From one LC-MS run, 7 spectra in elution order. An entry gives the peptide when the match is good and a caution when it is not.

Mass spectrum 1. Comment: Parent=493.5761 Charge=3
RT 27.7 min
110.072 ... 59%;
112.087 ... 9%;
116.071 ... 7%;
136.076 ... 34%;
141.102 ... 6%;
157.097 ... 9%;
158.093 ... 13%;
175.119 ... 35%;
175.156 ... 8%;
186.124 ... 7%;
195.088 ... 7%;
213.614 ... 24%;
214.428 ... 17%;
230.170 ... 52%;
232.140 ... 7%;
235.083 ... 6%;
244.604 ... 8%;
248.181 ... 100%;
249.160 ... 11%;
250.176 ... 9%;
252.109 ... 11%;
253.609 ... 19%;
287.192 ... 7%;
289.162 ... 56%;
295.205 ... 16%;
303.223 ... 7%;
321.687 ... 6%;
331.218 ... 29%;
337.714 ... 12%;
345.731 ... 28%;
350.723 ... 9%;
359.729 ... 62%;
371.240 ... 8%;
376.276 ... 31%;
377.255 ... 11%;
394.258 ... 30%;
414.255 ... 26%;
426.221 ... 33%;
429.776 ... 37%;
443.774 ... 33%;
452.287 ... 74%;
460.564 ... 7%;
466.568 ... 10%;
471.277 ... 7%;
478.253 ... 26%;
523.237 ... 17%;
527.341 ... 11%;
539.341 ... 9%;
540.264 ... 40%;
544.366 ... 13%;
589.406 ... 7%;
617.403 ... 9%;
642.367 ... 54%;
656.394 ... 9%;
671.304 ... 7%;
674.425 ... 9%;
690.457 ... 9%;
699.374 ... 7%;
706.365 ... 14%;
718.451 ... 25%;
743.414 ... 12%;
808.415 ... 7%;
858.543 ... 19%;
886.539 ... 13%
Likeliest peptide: (tmt)-TM(ox)LDTMNHGGR as its M+1 isotope
Reliability: firm
Other contenders: -
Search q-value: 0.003; Stretches of unproven order: L3-D4
Fragment assignments: 175.119 (y1), 232.140 (y2), 289.162 (y3), 426.221 (y4), 213.614 (y4^2), 540.264 (y5), 671.304 (y6), 331.218 (b1), 478.253 (b2), 706.365 (b4), 158.093 (y1-NH3), 523.237 (y5-NH3), 414.255 (b2-CH4SO), 527.341 (b3-CH4SO), 642.367 (b4-CH4SO), 743.414 (b5-CH4SO), 303.223 (a1), 252.109 (int. HGG), 110.072 (immonium H), 112.087 (immonium R-NH3), 230.170 (cleaved tag)

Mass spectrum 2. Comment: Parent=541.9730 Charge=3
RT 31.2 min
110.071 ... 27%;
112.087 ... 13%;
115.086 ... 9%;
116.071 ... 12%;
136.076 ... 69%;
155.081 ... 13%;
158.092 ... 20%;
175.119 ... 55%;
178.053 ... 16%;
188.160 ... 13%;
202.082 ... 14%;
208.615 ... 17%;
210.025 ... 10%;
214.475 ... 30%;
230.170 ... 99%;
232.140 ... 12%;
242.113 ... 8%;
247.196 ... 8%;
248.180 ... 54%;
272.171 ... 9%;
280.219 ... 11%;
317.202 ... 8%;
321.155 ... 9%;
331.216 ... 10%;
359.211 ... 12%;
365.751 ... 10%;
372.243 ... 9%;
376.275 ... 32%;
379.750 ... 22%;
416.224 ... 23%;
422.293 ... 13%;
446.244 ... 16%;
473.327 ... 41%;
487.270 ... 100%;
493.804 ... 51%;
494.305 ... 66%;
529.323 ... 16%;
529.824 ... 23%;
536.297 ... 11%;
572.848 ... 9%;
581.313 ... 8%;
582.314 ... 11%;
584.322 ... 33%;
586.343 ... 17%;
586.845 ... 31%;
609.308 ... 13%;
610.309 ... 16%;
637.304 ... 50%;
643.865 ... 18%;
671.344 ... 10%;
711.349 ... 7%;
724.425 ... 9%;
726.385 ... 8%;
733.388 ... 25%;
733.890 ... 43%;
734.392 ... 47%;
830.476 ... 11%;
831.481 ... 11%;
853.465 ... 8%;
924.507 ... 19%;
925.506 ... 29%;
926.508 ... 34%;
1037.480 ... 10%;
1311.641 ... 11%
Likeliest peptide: (tmt)-K(tmt)GNLDANNYR as its M+1 isotope
Reliability: firm
Other contenders: -
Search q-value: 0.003; Stretches of unproven order: K1-N3, L4-D5, N8-Y9
Fragment assignments: 175.119 (y1), 637.304 (y5), 379.750 (b3^2), 493.804 (b5^2), 529.323 (b6^2), 586.343 (b7^2), 158.092 (y1-NH3), 321.155 (y2-NH3), 112.087 (immonium R-NH3), 136.076 (immonium Y), 230.170 (cleaved tag), 494.305 (b5^2 M+1), 529.824 (b6^2 M+1), 586.845 (b7^2 M+1)

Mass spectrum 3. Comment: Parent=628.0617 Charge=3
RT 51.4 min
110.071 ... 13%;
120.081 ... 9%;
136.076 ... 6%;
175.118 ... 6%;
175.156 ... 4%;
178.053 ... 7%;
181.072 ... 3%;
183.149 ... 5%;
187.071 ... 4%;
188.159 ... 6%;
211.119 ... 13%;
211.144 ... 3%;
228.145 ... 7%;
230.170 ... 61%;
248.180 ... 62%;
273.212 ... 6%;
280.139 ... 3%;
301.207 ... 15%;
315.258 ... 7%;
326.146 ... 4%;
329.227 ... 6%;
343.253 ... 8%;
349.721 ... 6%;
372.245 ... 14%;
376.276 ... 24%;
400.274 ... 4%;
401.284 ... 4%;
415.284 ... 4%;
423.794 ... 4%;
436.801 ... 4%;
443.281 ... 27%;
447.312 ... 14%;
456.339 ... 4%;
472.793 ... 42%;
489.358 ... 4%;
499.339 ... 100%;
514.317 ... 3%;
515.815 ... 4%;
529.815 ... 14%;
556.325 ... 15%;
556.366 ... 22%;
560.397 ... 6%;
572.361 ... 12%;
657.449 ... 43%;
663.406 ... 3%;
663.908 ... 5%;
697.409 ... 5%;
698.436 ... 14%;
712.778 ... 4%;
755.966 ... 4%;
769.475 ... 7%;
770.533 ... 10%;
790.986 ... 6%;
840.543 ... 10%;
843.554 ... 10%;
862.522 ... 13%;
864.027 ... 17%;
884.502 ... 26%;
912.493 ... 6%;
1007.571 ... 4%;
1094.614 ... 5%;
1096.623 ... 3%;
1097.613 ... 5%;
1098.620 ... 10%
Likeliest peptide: (tmt)-AAALAAADARIPLAK(tmt) as its M+1 isotope
Reliability: firm
Other contenders: -
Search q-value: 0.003; Stretches of unproven order: A9-R10
Fragment assignments: 376.276 (y1), 447.312 (y2), 560.397 (y3), 657.449 (y4), 329.227 (y4^2), 770.533 (y5), 499.339 (y7^2), 663.406 (y11^2), 790.986 (y14^2), 301.207 (b1), 372.245 (b2), 443.281 (b3), 556.366 (b4), 698.436 (b6), 769.475 (b7), 884.502 (b8), 556.325 (b10^2), 1094.614 (b10-NH3), 273.212 (a1), 415.284 (a3), 183.149 (int. IP-CO), 187.071 (int. AD), 211.144 (int. IP), 228.145 (int. AR), 230.170 (cleaved tag), 663.908 (y11^2 M+1)

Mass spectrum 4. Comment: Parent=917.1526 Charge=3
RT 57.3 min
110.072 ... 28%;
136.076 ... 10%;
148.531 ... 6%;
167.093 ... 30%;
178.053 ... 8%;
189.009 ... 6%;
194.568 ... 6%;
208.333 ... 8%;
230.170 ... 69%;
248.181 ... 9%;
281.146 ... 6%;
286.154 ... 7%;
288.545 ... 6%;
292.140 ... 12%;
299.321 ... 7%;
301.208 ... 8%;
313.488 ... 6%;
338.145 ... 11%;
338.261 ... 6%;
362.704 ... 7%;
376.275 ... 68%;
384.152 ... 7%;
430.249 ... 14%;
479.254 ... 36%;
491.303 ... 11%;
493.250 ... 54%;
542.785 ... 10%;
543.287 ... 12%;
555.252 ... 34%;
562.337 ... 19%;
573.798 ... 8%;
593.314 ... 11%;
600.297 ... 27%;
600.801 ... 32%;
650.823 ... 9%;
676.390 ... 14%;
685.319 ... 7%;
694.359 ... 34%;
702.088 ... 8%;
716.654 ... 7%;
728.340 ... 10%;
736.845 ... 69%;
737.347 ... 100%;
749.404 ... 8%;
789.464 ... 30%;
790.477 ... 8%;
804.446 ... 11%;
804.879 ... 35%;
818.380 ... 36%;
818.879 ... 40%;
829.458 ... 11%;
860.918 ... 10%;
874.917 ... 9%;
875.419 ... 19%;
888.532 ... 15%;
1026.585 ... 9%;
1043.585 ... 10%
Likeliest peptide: (tmt)-AEYTPH(cam)VDTGDYIIVLNADK(tmt)
Reliability: fair
Other contenders: -
Fragment assignments: 376.275 (y1), 491.303 (y2), 562.337 (y3), 676.390 (y4), 789.464 (y5), 888.532 (y6), 301.208 (b1), 430.249 (b2), 593.314 (b3), 694.359 (b4), 493.250 (b6^2), 542.785 (b7^2), 600.297 (b8^2), 650.823 (b9^2), 736.845 (b11^2), 818.380 (b12^2), 874.917 (b13^2), 292.140 (int. PH(cam)), 110.072 (immonium H), 136.076 (immonium Y), 230.170 (cleaved tag), 543.287 (b7^2 M+1), 600.801 (b8^2 M+1), 737.347 (b11^2 M+1), 818.879 (b12^2 M+1)

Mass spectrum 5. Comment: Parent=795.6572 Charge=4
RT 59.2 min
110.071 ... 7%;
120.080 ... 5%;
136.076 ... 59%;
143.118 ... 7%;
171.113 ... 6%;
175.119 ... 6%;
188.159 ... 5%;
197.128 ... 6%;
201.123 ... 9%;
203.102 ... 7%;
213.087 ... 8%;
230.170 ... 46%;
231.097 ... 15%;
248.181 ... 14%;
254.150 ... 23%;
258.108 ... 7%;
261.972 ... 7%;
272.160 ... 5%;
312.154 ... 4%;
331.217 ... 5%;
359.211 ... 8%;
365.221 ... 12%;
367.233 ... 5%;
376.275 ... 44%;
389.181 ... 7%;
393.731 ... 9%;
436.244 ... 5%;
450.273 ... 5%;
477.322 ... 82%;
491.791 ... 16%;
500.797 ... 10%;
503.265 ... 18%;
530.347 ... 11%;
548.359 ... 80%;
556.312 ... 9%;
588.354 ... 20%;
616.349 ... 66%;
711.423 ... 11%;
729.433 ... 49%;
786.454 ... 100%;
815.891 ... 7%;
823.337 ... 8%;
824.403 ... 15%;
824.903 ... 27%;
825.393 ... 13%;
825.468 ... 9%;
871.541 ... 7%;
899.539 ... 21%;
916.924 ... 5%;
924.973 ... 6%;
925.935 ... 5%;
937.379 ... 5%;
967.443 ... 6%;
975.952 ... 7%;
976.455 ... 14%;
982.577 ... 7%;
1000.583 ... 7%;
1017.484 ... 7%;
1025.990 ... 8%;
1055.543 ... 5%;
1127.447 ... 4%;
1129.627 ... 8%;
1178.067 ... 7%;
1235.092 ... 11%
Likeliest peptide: (tmt)-ESGLLGLTEVTSDC(cam)RYVEDNYATK(tmt) as its M+1 isotope
Reliability: firm
Other contenders: -
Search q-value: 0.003; Stretches of unproven order: S2-G3, T11-D13, C14-V17, E18-D19
Fragment assignments: 376.275 (y1), 477.322 (y2), 548.359 (y3), 711.423 (y4), 825.468 (y5), 824.403 (y11^2), 975.952 (y14^2), 359.211 (b1), 503.265 (b3), 616.349 (b4), 729.433 (b5), 786.454 (b6), 899.539 (b7), 1000.583 (b8), 1129.627 (b9), 1055.543 (b17^2), 530.347 (y3-H2O), 815.891 (y11-NH3^2), 916.924 (y13-NH3^2), 967.443 (y14-NH3^2), 982.577 (b8-H2O), 331.217 (a1), 588.354 (a4), 871.541 (a7), 143.118 (int. GL-CO), 171.113 (int. GL), 201.123 (int. VT), 203.102 (int. TE-CO), 213.087 (int. TE-H2O), 231.097 (int. TE), 254.150 (int. GLT-H2O), 272.160 (int. GLT), 136.076 (immonium Y), 230.170 (cleaved tag), 824.903 (y11^2 M+1), 976.455 (y14^2 M+1)

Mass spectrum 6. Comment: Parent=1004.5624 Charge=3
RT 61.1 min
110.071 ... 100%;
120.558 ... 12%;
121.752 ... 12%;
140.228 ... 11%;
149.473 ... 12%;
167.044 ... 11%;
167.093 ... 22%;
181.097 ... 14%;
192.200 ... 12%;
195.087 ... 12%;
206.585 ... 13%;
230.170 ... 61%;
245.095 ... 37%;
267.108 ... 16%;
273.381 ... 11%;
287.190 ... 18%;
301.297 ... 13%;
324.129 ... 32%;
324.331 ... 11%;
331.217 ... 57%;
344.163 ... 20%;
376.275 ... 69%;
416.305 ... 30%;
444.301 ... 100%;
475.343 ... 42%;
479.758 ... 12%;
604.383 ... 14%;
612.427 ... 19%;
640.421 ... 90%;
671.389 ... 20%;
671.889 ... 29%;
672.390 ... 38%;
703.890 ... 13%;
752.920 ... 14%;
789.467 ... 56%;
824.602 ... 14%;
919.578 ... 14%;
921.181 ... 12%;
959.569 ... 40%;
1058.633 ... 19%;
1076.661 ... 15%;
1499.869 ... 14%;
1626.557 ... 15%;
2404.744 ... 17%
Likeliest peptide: (tmt)-TIPVPM(ox)VVGHEYVGEVVGIGQEVK(tmt) as its M+1 isotope
Reliability: good
Other contenders: -
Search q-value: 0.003; Stretches of unproven order: P3-V4, P5-V13, G14-V16, G18-I19, G20-Q21
Fragment assignments: 376.275 (y1), 475.343 (y2), 604.383 (y3), 789.467 (y5), 959.569 (y7), 1058.633 (y8), 672.390 (y11^2), 331.217 (b1), 444.301 (b2), 640.421 (b4), 919.578 (b7-CH4SO), 416.305 (a2), 612.427 (a4), 167.093 (int. GH-CO), 195.087 (int. GH), 245.095 (int. PM(ox)), 267.108 (int. HE), 324.129 (int. GHE), 344.163 (int. VPM(ox)), 110.071 (immonium H), 230.170 (cleaved tag)

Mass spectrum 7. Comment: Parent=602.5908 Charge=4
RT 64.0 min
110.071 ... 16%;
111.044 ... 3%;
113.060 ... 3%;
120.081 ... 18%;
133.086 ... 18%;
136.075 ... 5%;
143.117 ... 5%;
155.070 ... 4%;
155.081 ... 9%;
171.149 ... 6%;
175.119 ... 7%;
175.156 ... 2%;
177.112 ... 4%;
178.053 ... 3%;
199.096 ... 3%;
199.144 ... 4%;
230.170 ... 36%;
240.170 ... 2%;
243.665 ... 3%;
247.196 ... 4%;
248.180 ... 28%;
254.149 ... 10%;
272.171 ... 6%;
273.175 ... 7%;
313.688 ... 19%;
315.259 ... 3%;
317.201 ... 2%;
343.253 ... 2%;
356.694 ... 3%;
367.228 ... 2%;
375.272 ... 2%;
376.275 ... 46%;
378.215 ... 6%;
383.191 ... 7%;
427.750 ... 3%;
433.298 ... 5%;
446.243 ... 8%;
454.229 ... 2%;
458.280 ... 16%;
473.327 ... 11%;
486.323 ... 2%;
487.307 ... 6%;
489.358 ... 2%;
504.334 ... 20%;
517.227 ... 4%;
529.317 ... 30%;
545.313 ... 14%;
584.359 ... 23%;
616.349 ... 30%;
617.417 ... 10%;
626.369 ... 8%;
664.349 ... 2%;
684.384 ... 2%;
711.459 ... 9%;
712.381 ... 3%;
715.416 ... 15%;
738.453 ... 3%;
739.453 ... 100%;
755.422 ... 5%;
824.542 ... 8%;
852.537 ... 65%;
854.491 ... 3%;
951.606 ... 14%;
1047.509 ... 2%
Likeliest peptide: (tmt)-SEVAVPGIDASTFDGIIQK(tmt) as its M+2 isotope
Reliability: firm
Other contenders: -
Stretches of unproven order: P6-I8, D9-I16
Fragment assignments: 376.275 (y1), 504.334 (y2), 617.417 (y3), 712.381 (y11^2), 317.201 (b1), 446.243 (b2), 545.313 (b3), 616.349 (b4), 715.416 (b5), 486.323 (y2-H2O), 487.307 (y2-NH3), 254.149 (int. VPG), 383.191 (int. PGID), 454.229 (int. PGIDA), 120.081 (immonium F), 230.170 (cleaved tag)

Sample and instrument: The proteins underwent trypsin digestion.